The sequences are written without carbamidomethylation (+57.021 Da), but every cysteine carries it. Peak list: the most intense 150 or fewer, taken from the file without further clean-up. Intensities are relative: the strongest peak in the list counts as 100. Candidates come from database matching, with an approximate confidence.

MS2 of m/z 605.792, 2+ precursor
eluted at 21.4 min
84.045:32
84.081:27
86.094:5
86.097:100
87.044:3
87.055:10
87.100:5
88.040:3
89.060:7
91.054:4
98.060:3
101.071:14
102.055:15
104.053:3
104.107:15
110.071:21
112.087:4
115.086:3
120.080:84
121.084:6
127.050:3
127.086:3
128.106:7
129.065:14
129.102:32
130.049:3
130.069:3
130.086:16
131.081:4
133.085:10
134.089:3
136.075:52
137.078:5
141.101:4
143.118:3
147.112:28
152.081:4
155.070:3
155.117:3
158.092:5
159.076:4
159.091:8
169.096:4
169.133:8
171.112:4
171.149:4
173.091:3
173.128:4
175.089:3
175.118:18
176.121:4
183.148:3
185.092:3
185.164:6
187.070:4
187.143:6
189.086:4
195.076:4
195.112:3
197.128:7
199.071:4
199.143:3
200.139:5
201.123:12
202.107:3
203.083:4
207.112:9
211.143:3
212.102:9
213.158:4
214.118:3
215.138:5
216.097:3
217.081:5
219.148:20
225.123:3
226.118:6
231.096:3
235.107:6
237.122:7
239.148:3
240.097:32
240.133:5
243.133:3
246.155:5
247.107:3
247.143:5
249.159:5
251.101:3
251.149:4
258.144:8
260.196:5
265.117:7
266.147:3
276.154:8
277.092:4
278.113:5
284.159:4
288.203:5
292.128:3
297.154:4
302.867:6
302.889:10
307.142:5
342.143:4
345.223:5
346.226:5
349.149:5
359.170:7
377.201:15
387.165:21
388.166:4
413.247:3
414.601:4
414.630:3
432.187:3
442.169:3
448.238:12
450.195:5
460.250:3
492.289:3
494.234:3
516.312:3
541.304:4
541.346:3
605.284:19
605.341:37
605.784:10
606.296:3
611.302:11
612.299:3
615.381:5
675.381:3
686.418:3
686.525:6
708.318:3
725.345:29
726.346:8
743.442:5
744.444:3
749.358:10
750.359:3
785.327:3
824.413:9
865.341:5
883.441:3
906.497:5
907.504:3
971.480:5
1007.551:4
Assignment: [-17.0265]-QQFVNYATEK
Confidence: 99%
Other possibilities: none in contention
Modified residues: cyclisation to pyroglutamate on the N-terminus | Backbone bonds with an ion: 8 of 9 | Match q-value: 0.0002 | Protein match: Mitofusin-1 (Mfn1, Q811U4) | Residues: 644-653 | Protein's organism: Mus musculus | Precursor neutral mass: 1209.569 Da
Matched peaks: 120.08 (imm(F)) | 136.08 (imm(Y)) | 129.10 (y1-H2O+) | 240.10 (b2+) | 84.05 (a1+) | 725.35 (y6+) | 147.11 (y1+) | 84.08 (imm(K-NH3)) | 387.17 (b3+) | 130.09 (y1-NH3+) | 102.06 (imm(E)) | 377.20 (y3+) | 101.07 (imm(Q)) | 448.24 (y4+) | 611.30 (y5+) | 87.06 (imm(N)) | 212.10 (a2+) | 824.41 (y7+) | 276.15 (y2+) | 258.14 (y2-H2O+) | 726.35 (y6+ M+1) | 359.17 (a3+) | 121.08 (imm(F) M+1) | 349.15 (int(NYA)) | 137.08 (imm(Y) M+1) | 450.20 (int(NYAT)) | 971.48 (y8+) | 388.17 (b3+ M+1) | 708.32 (y6-NH3+)

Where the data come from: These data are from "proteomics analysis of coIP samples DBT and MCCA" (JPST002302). Source organism: Mus musculus. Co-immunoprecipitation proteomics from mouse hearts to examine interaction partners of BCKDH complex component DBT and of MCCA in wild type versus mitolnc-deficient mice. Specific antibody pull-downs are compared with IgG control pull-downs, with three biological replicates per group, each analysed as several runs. Conditions of this sample: genotype: wild type; treatment: anti-MCCA antibody pull-down. Enzyme used for proteolysis: trypsin. Instrument = Q Exactive; fragmentation = HCD.